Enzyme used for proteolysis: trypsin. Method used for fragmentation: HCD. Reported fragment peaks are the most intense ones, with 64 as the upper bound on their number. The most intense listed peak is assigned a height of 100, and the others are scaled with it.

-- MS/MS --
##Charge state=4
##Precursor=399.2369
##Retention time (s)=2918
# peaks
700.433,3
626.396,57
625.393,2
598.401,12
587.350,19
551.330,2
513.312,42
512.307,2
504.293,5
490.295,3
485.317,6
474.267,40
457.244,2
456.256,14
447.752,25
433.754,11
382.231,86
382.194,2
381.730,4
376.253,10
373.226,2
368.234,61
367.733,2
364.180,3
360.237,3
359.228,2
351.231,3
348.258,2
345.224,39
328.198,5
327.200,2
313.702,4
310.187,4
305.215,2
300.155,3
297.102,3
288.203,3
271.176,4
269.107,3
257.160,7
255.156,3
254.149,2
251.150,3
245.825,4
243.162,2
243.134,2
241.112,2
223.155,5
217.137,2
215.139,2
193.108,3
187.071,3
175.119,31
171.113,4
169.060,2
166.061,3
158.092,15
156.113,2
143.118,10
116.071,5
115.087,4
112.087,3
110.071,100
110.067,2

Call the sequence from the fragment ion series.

The precursor, m/z 399.2369 with charge state 4+, has neutral mass 1592.918 Da.

y ladder as read from the C-terminus, with water plus a proton (19.018) as the base:
y1 175.119: +156.101 = R
y2 288.203: +113.084 = L/I
y3 345.224: +57.021 = G
y4 474.267: +129.043 = E
y5 587.350: +113.083 = L/I
y6 700.433: +113.083 = L/I
Gap between the last y ion and the whole peptide (MH+): 893.49 = a gap, not read here

b series, read from the N-terminus, starting from a proton (1.007):
b1 376.253: +375.246 = A with the terminal +304.21
b2 513.312: +137.059 = H
b3 626.396: +113.084 = L/I

Given the precursor mass, the b ion at 626.396 and the y ion at 700.433 break bonds that are 268.10 apart: a gap that may be H + M (this step gives no order)

Together the steps give (+304.21)-AHL{268.10}LLEGLR, with each open stretch written as its mass. Mass does not tell L from I, so L stands for either.

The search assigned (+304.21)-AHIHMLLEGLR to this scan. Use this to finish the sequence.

Gap 268.10 -> HM (268.099)
Its calculated mass is 1592.915 Da, and the precursor gives 1592.918.

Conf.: 0.99
What each peak is: 175.119 is y1, 288.203 is y2, 345.224 is y3, 474.267 is y4, 587.350 is y5, 700.433 is y6, 376.253 is b1, 513.312 is b2, 257.160 is b2^2, 626.396 is b3, 313.702 is b3^2, 382.231 is b4^2, 255.156 is b4^3, 447.752 is b5^2, 504.293 is b6^2, 158.092 is y1-NH3, 271.176 is y2-NH3, 328.198 is y3-NH3, 456.256 is y4-H2O, 457.244 is y4-NH3, 373.226 is b4-H2O^2, 348.258 is a1, 485.317 is a2, 598.401 is a3, 143.118 is int(GL-CO), 169.060 is int(EG-H2O), 171.113 is int(GL), 187.071 is int(EG), 215.139 is int(LE-CO), 223.155 is int(HI-CO), 241.112 is int(HM-CO), 243.134 is int(LE), 251.150 is int(HI), 269.107 is int(HM), 300.155 is int(LEG), 382.194 is int(IHM), 110.071 is imm H, 112.087 is imm R-NH3, 305.215 is whole tag